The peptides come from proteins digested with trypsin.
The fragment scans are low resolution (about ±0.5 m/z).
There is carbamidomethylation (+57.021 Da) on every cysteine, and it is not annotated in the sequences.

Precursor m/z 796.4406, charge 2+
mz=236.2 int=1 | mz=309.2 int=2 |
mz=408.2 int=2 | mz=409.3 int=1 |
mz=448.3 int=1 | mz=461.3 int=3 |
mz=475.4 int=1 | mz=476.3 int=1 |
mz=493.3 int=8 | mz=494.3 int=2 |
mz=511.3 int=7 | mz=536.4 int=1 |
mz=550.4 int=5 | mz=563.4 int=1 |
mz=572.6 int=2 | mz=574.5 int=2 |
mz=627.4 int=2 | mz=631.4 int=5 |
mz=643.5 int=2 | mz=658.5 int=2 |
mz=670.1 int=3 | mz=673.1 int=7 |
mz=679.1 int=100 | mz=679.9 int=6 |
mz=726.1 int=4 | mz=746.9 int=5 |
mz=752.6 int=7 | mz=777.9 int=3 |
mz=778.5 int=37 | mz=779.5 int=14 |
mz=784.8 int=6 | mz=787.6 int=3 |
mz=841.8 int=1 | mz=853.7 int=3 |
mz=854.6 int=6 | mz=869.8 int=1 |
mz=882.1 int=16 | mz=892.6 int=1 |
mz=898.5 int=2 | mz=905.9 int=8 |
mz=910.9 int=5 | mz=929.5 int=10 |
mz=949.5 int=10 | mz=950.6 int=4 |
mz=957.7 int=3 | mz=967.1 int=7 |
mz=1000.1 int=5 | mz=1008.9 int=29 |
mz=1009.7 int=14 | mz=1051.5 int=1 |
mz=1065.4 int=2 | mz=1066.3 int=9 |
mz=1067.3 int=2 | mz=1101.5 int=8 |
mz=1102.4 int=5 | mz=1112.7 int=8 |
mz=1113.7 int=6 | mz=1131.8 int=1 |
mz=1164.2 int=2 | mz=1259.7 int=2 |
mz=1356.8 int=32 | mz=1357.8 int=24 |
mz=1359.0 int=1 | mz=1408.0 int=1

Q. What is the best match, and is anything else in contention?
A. VK[Label:13C(6)15N(2)]PFYGNFGIYLR[Label:13C(6)15N(4)]
Certainty: 0.99

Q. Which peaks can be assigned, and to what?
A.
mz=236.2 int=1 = ? | mz=309.2 int=2 = ? |
mz=408.2 int=2 = ? | mz=409.3 int=1 = ? |
mz=448.3 int=1 = ? | mz=461.3 int=3 = y(3) |
mz=475.4 int=1 = ? | mz=476.3 int=1 = ? |
mz=493.3 int=8 = ? | mz=494.3 int=2 = ? |
mz=511.3 int=7 = ? | mz=536.4 int=1 = ? |
mz=550.4 int=5 = ? | mz=563.4 int=1 = ? |
mz=572.6 int=2 = ? | mz=574.5 int=2 = ? |
mz=627.4 int=2 = ? | mz=631.4 int=5 = y(5) |
mz=643.5 int=2 = ? | mz=658.5 int=2 = ? |
mz=670.1 int=3 = ? | mz=673.1 int=7 = ? |
mz=679.1 int=100 = y(11)^2+ | mz=679.9 int=6 = ? |
mz=726.1 int=4 = ? | mz=746.9 int=5 = y(12)^2+ |
mz=752.6 int=7 = ? | mz=777.9 int=3 = ? |
mz=778.5 int=37 = y(6) | mz=779.5 int=14 = y(6) M+1 |
mz=784.8 int=6 = ? | mz=787.6 int=3 = p-H2O^2+ |
mz=841.8 int=1 = ? | mz=853.7 int=3 = ? |
mz=854.6 int=6 = ? | mz=869.8 int=1 = ? |
mz=882.1 int=16 = ? | mz=892.6 int=1 = ? |
mz=898.5 int=2 = ? | mz=905.9 int=8 = ? |
mz=910.9 int=5 = ? | mz=929.5 int=10 = ? |
mz=949.5 int=10 = y(8) | mz=950.6 int=4 = y(8) M+1 |
mz=957.7 int=3 = ? | mz=967.1 int=7 = ? |
mz=1000.1 int=5 = ? | mz=1008.9 int=29 = ? |
mz=1009.7 int=14 = ? | mz=1051.5 int=1 = ? |
mz=1065.4 int=2 = ? | mz=1066.3 int=9 = ? |
mz=1067.3 int=2 = ? | mz=1101.5 int=8 = ? |
mz=1102.4 int=5 = ? | mz=1112.7 int=8 = y(9) |
mz=1113.7 int=6 = ? | mz=1131.8 int=1 = ? |
mz=1164.2 int=2 = ? | mz=1259.7 int=2 = y(10) |
mz=1356.8 int=32 = y(11) | mz=1357.8 int=24 = y(11) M+1 |
mz=1359.0 int=1 = ? | mz=1408.0 int=1 = ?

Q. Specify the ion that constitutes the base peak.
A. The peak at m/z 679.1 is assigned to y(11)^2+, which represents the last 11 residues (PFYGNFGIYLR), charge 2+.

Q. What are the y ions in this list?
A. y3, y5, y6, y8, y9, y10, y11 and y12.

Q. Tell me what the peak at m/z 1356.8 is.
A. m/z 1356.8 is labelled y(11), which refers to the last 11 residues (PFYGNFGIYLR), charge 1+.

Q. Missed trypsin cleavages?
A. Count: 0.